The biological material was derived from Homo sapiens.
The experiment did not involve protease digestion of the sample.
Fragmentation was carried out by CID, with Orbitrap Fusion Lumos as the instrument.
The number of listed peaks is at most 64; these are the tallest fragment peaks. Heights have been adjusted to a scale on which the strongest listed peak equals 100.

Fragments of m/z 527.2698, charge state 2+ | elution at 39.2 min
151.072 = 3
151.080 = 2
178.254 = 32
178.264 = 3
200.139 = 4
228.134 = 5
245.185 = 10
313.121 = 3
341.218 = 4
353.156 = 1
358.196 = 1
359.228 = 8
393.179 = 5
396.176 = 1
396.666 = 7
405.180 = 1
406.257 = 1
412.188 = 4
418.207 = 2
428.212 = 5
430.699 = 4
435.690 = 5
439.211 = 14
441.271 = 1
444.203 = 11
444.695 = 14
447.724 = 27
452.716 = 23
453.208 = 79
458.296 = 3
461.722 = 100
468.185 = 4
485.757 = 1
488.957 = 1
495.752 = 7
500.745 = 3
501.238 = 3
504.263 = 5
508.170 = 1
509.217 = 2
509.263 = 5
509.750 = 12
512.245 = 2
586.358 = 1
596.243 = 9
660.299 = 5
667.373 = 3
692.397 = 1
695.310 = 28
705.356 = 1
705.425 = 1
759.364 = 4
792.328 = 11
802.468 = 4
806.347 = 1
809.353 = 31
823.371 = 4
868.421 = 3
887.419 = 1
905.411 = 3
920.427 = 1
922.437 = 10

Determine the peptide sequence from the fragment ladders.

The precursor has m/z 527.2698 and charge 2+, which gives a neutral mass of 1052.525 Da.

y series, C-terminal residue first, counted from water plus a proton (19.018):
y2 245.185: +226.167 = perhaps L/I + L/I
y3 359.228: +114.043 = N
y4 458.296: +99.068 = V
y5 586.358: +128.062 = Q
Remaining mass between the last y ion and MH+: 467.17 = a gap that this step does not resolve

With a proton (1.007) as the starting point, the b ladder from the N-terminus reads:
b 353.156: +352.149 = a gap that this step does not resolve
b 468.185: +115.029 = D
b 596.243: +128.058 = Q
b 695.310: +99.067 = V
b 809.353: +114.043 = N
b 922.437: +113.084 = L/I
Mass difference, last b ion to MH+ minus H2O: 113.08 = L/I

Combined: [352.149 Da]DQVNLL. These steps give only the mass of each gap. I and L are not distinguished.

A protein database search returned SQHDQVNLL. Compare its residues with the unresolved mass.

SQH weighs 352.150, for the gap of 352.149.
Whole peptide: calculated 1052.525 Da, measured 1052.525.

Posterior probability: 99%
Annotated peaks:
- 245.185: y2
- 359.228: y3
- 458.296: y4
- 586.358: y5
- 353.156: b3
- 468.185: b4
- 596.243: b5
- 695.310: b6
- 809.353: b7
- 405.180: b7++
- 922.437: b8
- 461.722: b8++
- 341.218: y3-H2O
- 441.271: y4-NH3
- 792.328: b7-NH3
- 396.176: b7-H2O++
- 396.666: b7-NH3++
- 905.411: b8-NH3
- 452.716: b8-H2O++
- 453.208: b8-NH3++
- 200.139: QV-CO internal
- 228.134: QV internal